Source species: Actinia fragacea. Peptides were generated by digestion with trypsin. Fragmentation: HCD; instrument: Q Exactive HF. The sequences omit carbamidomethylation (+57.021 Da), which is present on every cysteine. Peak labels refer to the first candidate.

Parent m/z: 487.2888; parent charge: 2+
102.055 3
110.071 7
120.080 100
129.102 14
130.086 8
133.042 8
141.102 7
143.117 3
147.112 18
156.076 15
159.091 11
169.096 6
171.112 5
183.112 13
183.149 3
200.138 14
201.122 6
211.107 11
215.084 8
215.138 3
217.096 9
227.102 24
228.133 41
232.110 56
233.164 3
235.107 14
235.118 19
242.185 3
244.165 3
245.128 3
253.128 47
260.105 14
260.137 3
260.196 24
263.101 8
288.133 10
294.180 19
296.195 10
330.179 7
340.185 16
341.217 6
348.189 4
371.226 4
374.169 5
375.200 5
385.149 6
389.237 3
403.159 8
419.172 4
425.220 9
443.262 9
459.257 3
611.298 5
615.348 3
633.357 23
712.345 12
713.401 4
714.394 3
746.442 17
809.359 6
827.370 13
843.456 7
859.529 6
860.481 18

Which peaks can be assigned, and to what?
102.055 (imm E); 120.080 (imm F); 129.102 (y1-H2O+); 130.086 (y1-NH3+); 147.112 (y1+); 200.138 (a2+); 211.107 (b2-NH3+); 228.133 (b2+); 242.185 (y2-H2O+); 260.196 (y2+); 340.185 (internal-PEI); 341.217 (b3+); 371.226 (y3-H2O+); 374.169 (internal-FPE); 375.200 (internal-NLF); 389.237 (y3+); 615.348 (y5-H2O+); 633.357 (y5+); 746.442 (y6+); 843.456 (y7-NH3+); 860.481 (y7+)

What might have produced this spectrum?
INLFPEIK
Confidence: 99%

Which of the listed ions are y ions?
y1, y2, y3, y5, y6 and y7.

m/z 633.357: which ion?
The peak at m/z 633.357 is y5+: the last 5 residues (FPEIK), charge 1+.

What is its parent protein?
AP-2 complex subunit alpha (LOC116302853, A0A6P8IMR0, Actinia tenebrosa), residues 548 to 555.